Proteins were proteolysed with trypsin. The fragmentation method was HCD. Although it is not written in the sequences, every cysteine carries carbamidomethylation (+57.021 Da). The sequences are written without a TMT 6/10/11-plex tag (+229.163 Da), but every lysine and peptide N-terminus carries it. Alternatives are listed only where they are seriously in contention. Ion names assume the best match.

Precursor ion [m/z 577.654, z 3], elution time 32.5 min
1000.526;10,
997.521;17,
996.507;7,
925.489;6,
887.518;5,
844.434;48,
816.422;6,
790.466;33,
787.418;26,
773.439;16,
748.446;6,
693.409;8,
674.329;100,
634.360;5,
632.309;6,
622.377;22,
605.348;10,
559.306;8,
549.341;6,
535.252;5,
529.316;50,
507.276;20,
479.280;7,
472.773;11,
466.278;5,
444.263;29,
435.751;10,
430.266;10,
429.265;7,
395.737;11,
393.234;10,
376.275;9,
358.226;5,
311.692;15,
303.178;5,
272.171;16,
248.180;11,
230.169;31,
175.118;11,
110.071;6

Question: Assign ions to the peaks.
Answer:
175.118  y1
230.169  tag ion
272.171  y2
303.178  y5-NH3^2
311.692  y5^2
395.737  y7^2
435.751  y8-NH3^2
444.263  y8^2
472.773  y9^2
529.316  y10^2
559.306  b5
605.348  y5-NH3
622.377  y5
674.329  b6
693.409  y6
773.439  y7-NH3
787.418  b7
790.466  y7
844.434  b8
887.518  y8

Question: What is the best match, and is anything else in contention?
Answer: GGGGTDLGPPAPPRPR
Conf.: secure
Not ruled out: none close

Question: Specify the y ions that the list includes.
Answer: y1, y2, y5, y6, y7, y8, y9 and y10.

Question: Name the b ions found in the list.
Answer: b5, b6, b7 and b8.

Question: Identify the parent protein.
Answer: 7SK snRNA methylphosphate capping enzyme (Mepce, Q8K3A9, Mus musculus), residues 92 to 107.

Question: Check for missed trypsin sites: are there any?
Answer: Zero.